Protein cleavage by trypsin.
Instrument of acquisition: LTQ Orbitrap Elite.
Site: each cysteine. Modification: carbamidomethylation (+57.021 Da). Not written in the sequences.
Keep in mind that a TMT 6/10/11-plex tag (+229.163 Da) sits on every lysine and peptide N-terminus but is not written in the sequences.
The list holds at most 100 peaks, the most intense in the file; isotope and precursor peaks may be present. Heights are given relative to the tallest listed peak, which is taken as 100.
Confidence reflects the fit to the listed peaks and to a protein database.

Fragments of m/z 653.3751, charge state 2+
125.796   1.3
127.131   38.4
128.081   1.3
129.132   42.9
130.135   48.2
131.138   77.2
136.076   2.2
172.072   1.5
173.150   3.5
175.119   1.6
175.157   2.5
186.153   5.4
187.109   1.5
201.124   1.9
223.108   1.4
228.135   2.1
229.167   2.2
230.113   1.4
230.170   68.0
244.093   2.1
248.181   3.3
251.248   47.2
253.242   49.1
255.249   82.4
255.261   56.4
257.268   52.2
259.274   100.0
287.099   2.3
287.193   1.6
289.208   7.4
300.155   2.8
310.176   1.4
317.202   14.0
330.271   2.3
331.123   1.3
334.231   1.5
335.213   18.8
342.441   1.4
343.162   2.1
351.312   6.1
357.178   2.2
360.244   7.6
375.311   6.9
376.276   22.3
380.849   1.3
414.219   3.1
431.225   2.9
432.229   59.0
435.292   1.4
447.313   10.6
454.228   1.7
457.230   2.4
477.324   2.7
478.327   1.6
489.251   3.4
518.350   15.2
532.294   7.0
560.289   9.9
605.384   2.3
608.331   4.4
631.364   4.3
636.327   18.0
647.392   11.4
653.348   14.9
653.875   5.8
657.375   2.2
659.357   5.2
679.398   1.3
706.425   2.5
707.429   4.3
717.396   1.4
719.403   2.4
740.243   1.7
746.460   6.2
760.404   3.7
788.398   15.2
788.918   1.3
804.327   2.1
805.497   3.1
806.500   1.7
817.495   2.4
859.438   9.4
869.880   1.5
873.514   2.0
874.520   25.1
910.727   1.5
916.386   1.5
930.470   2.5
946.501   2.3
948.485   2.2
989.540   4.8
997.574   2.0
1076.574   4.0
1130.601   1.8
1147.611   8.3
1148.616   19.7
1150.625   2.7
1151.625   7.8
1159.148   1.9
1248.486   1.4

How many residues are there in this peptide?
The peptide has 9 residues.

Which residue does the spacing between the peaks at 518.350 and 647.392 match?
The interval measures 129.042 and matches glutamate (E), residue mass 129.043.

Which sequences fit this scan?
SN[+0.9840]GAVEAAK, high

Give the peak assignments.
127.131 [reporter ion], 129.132 [reporter ion], 130.135 [reporter ion], 131.138 [reporter ion], 228.135 [internal-GAV], 230.170 [whole tag], 244.093 [internal-N[+0.9840]GA], 289.208 [a1], 300.155 [internal-AVE], 317.202 [b1], 343.162 [internal-N[+0.9840]GAV], 357.178 [internal-GAVE], 376.276 [y1], 414.219 [b2-H2O], 432.229 [b2], 447.313 [y2], 489.251 [b3], 518.350 [y3], 532.294 [a4], 560.289 [b4], 631.364 [a5], 647.392 [y4], 659.357 [b5], 746.460 [y5], 760.404 [a6], 788.398 [b6], 817.495 [y6], 859.438 [b7], 874.520 [y7], 930.470 [b8], 989.540 [y8]